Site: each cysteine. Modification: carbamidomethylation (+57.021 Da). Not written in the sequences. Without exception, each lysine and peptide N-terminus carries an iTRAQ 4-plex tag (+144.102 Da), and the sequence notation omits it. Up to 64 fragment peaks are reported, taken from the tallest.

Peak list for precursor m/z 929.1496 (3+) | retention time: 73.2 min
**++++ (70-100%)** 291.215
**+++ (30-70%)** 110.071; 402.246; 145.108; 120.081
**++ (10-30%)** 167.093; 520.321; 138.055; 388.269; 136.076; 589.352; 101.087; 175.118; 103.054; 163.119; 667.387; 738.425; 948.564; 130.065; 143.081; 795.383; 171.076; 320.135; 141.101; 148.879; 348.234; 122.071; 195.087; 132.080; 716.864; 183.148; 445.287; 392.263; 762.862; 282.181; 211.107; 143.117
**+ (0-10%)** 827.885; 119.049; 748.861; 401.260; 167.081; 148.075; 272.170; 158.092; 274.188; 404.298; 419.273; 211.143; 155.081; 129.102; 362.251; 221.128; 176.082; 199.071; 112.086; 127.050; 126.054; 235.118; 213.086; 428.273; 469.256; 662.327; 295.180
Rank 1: KGDTFSCM(ox)VGHEALPLAFTQK (90%)
PTMs: oxidation on M8
Monoisotopic mass: 2784.4304 Da
Explained intensity: 40%
Backbone bonds with an ion: 8 of 20
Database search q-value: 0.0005
Protein: Immunoglobulin heavy constant alpha 1 (IGHA1, P01876)
Residues: 307-327
Organism: Homo sapiens
Fragment ions:
110.07	immonium H
120.08	immonium F
145.11	intact tag
274.19	y(1)-NH3
282.18	int. ALP
291.22	y(1)
295.18	b(3) 2+
401.26	y(2)-H2O
402.25	y(2)-NH3
419.27	y(2)
520.32	y(3)
589.35	b(3)
667.39	y(4)
738.43	y(5)
762.86	b(11) 2+
948.56	y(7)

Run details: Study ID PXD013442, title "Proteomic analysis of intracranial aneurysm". The sample was obtained from Homo sapiens. The study examines the proteomic basis of intracranial aneurysm formation, rupture and subsequent cerebral vasospasm. Pooled brain vessel tissue and serum from three patient subgroups with intracranial aneurysm and a control group without cerebrovascular disorder were compared by iTRAQ labelling, with each run holding all four groups. Sample details: material: brain vessel tissue; groups in itraq mix: control and three intracranial aneurysm subgroups (pooled). Proteins were cut into peptides with trypsin. Acquisition: HCD on LTQ Orbitrap.